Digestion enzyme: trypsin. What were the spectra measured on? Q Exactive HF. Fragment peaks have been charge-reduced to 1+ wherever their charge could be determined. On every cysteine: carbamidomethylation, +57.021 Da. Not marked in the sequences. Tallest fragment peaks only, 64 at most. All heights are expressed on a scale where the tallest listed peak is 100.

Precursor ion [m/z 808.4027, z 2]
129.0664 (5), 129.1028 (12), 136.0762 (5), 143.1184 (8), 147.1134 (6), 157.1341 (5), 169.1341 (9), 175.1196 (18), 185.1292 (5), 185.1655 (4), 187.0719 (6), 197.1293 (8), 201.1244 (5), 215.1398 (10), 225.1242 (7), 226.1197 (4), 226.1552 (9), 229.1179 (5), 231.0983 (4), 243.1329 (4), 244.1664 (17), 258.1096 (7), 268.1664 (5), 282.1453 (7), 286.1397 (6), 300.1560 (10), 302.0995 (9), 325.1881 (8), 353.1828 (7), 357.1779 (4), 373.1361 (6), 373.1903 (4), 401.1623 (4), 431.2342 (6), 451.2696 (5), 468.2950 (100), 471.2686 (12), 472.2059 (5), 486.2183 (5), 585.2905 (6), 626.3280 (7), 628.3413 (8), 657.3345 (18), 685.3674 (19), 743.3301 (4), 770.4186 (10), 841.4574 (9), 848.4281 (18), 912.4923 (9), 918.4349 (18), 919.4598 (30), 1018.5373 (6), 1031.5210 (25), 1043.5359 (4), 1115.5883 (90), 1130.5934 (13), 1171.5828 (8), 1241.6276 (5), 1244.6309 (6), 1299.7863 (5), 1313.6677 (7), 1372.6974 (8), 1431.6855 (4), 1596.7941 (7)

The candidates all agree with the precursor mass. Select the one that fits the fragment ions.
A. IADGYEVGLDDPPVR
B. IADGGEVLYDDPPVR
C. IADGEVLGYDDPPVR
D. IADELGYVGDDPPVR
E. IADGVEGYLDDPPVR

Final answer: C, IADGEVLGYDDPPVR. Matches among the b and y ions: 6 for A, 6 for B, 11 for C, 5 for D and 8 for E.

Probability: 99%
Matched peaks: immonium Y = 136.0762; a_2 = 157.1341; y_1 = 175.1196; b_2 = 185.1292; b_3-18 = 282.1453; internal GEV = 286.1397; b_3 = 300.1560; internal DGE = 302.0995; b_4 = 357.1779; internal ADGE = 373.1361; y_4-17 = 451.2696; y_4 = 468.2950; b_5 = 486.2183; b_6 = 585.2905; y_8 = 918.4349; y_9 = 1031.5210; y_10 = 1130.5934; y_11-18 = 1241.6276; y_13 = 1431.6855